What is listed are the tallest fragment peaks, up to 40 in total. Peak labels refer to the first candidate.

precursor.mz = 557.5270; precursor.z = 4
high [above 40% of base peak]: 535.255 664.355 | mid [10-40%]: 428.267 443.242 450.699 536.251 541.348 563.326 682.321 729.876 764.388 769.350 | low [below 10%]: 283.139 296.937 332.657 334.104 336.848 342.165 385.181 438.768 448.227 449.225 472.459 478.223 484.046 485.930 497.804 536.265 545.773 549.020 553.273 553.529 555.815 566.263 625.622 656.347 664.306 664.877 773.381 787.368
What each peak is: y3 at 448.227, y4 at 535.255, y5 at 682.321, y6 at 769.350, y6++ at 385.181, y7++ at 450.699, b4 at 428.267, b5 at 541.348, b9++ at 497.804, b10++ at 563.326, b12++ at 664.355, b12+++ at 443.242, b13++ at 729.876, b14++ at 773.381, y5-H2O at 664.306, y5-H2O++ at 332.657, b3-NH3 at 283.139, b14-H2O++ at 764.388, parent-NH3++++ at 553.273, parent-NH3++++ isotope at 553.529
Candidate: NGKKIPKVEMSDMSFSKDW
Estimated probability: 99%
Modified residues: none; Mass error: -1.1 ppm; Share of listed intensity explained: 70%; Backbone bonds with an ion: 9 of 18; Measured neutral mass: 2226.079 Da; Residues whose order the peaks leave open: N1-K4, P6-E9, S11-D12, K17-W19

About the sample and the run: The sample derives from Mus musculus. Experimental condition: material: kidney; extract: endogenous peptide extract. The peptides were not produced by a protease digestion step. The instrument used was timsTOF HT.